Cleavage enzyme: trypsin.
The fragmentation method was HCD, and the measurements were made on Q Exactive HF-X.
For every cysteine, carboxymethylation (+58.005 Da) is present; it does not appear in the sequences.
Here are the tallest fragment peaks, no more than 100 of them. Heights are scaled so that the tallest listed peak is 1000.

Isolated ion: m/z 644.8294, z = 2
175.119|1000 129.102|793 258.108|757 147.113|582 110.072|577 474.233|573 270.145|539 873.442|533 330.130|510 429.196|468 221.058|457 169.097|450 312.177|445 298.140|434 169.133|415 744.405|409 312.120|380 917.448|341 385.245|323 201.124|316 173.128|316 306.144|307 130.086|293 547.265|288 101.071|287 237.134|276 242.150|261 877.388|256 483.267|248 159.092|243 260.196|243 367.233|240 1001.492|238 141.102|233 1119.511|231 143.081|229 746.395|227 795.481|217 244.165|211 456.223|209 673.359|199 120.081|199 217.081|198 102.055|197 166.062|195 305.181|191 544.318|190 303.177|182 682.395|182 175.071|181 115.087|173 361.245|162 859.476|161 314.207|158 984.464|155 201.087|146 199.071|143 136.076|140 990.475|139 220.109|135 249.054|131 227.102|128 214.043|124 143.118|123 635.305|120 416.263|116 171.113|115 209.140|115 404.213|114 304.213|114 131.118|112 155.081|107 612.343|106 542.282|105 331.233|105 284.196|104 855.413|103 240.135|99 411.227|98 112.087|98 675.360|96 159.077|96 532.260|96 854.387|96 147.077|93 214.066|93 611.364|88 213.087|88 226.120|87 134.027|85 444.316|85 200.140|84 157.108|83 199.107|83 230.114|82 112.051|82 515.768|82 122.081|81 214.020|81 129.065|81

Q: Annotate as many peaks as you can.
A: 175.12 y1 +R, 303.18 y2 +Q, 416.26 y3 +L, 544.32 y4 +Q, 673.36 y5 +E, 744.41 y6 +A, 873.44 y7 +E, 1001.49 y8 +Q, 175.07 b2 +SS, 157.11 y1-H2O, 984.46 y8-NH3, 270.15 b3-H2O, 147.08 a2, 101.07 Imm-Q, 102.06 Imm-E, 112.09 Imm-R-NH3

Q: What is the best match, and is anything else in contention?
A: SSLQEAEQLQR (very high)

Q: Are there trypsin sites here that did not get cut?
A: Zero missed sites.

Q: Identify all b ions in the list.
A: b2.

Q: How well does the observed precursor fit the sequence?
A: m/z calculated: 644.8282. Resulting error: +1.8 ppm.